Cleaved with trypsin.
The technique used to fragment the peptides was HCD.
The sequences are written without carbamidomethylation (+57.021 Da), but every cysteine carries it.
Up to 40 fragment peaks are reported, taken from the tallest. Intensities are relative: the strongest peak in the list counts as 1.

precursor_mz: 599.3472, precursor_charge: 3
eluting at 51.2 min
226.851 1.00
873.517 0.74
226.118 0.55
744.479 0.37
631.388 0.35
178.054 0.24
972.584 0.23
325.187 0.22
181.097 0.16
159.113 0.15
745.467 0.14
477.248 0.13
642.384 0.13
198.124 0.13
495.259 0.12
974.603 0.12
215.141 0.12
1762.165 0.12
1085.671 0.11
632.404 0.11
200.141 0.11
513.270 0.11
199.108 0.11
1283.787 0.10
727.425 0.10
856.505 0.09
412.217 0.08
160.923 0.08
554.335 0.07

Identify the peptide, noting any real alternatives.
PQVSTPTLVEIGRTLGK
Estimated probability: 0.99

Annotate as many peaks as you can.
y3++ = 159.113, y6 = 631.388, y7 = 744.479, y8 = 873.517, y9 = 972.584, y10 = 1085.671, y12 = 1283.787, y12++ = 642.384, b2 = 226.118, b3 = 325.187, b4 = 412.217, b5 = 513.270, y8-NH3 = 856.505, y14-H2O++ = 727.425, b5-H2O = 495.259, a2 = 198.124, int. TP-H2O = 181.097, int. TP = 199.108, int. TL = 215.141